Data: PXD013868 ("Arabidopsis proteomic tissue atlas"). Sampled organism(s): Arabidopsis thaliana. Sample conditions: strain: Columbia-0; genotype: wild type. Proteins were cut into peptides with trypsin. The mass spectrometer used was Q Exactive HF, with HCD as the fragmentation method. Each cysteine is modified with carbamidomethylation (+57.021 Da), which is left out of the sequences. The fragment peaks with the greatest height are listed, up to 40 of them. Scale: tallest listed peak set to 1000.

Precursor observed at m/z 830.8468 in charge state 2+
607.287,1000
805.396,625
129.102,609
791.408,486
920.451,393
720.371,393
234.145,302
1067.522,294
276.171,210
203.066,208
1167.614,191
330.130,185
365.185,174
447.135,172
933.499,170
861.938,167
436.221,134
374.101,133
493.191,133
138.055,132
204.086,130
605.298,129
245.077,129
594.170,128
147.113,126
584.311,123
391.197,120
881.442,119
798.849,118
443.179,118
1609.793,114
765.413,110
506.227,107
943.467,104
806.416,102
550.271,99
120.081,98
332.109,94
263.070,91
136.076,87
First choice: SDEDM[Oxidation]FEAIGNAMSK - 0.99
Formula: C67H105N17O28S2 | Mass error: +2.1 ppm | Explained intensity: 60% | Backbone bonds with an ion: 13 of 14 | From protein: Probable alpha,alpha-trehalose-phosphate synthase [UDP-forming] 7 (TPS7, Q9LMI0) | Taxon: Arabidopsis thaliana | Order not shown by the fragments: S1-D2
Fragment ions: 607.287 [y6+], 129.102 [y1-H2O+], 791.408 [y8+], 920.451 [y9+], 720.371 [y7+], 234.145 [y2+], 1067.522 [y10+], 203.066 [b2+], 365.185 [y3+], 447.135 [b4+], 436.221 [y4+], 245.077 [int(DE)], 594.170 [b5+], 147.113 [y1+], 798.849 [parent-CH4SO++], 550.271 [y5+], 120.081 [Imm-F], 332.109 [b3+], 263.070 [int(DM[Oxidation])]
Looks chimeric with: FKDDVYLPTDEPHGSIEATLSR, 3+, precursor 830.74. Ions: 276.171 [b2+], 391.197 [b3+], 506.227 [b4+], 605.298 [b5+], 881.442 [b7+], 933.499 [y9+], 1167.614 [y11+]